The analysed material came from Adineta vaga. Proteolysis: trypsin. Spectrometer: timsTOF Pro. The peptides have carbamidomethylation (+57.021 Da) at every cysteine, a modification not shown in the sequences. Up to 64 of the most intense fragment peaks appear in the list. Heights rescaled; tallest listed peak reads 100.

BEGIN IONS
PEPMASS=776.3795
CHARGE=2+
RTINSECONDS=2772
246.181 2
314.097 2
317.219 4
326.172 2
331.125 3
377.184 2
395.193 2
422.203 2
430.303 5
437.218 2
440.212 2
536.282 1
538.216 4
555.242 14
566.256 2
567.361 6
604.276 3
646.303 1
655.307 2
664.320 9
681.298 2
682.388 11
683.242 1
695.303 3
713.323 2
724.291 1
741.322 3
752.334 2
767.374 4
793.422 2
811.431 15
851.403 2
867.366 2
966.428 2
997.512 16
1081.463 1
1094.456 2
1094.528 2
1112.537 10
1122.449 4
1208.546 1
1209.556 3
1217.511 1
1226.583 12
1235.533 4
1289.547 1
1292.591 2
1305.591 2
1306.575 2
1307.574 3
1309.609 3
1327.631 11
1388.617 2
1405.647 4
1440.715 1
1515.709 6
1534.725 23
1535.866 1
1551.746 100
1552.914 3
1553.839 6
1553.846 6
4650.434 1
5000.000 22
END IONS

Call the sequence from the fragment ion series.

The precursor is at m/z 776.3795, its charge is 2+, and its neutral mass is 1550.744 Da.

y series from the C-terminal end, starting value H2O + H+ (19.018):
y2 246.181: +227.163 = a gap, perhaps K + V
y3 317.219: +71.038 = A
y4 430.303: +113.084 = L/I
y5 567.361: +137.058 = H
y6 682.388: +115.027 = D
y7 811.431: +129.043 = E
y8 997.512: +186.081 = W
y9 1112.537: +115.025 = D
y10 1226.583: +114.046 = N
y11 1327.631: +101.048 = T
y12 1440.715: +113.084 = L/I
How far from the last y ion to MH+? 111.04 = unidentified residues

The b ions, taken from the N-terminus, build up from a proton (1.007):
b ion 326.172: +325.165 = unidentified residues
b ion 440.212: +114.040 = N
b ion 555.242: +115.030 = D
b ion 741.322: +186.080 = W
b ion 1122.449: +381.127 = unidentified residues
b ion 1235.533: +113.084 = L/I
b ion 1306.575: +71.042 = A
b ion 1405.647: +99.072 = V
Delta (MH+ - H2O - last b): 128.09 = K

Putting the steps together: [111.04]LTNDWEDHLAVK. This is not a full sequence. Read L as L or I.

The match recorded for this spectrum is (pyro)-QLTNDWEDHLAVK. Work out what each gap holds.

- (pyro)-Q: calculated 111.032, observed 111.04
Its calculated mass is 1550.737 Da, and the precursor gives 1550.744.

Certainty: very strong, 99%
Interpreted peaks: 246.181 -> y2; 317.219 -> y3; 430.303 -> y4; 567.361 -> y5; 682.388 -> y6; 811.431 -> y7; 997.512 -> y8; 1112.537 -> y9; 1226.583 -> y10; 1327.631 -> y11; 664.320 -> y11++; 1440.715 -> y12; 326.172 -> b3; 440.212 -> b4; 555.242 -> b5; 741.322 -> b6; 1122.449 -> b9; 1235.533 -> b10; 1306.575 -> b11; 1405.647 -> b12; 793.422 -> y7-H2O; 1094.528 -> y9-H2O; 1209.556 -> y10-NH3; 1309.609 -> y11-H2O; 655.307 -> y11-H2O++; 422.203 -> b4-H2O; 538.216 -> b5-NH3; 724.291 -> b6-NH3; 1289.547 -> b11-NH3; 1388.617 -> b12-NH3; 713.323 -> a6; 1094.456 -> a9; 767.374 -> parent-H2O++; 1551.746 -> parent; 331.125 -> int. TND; 437.218 -> int. DHLA; 1307.574 -> b11 isotope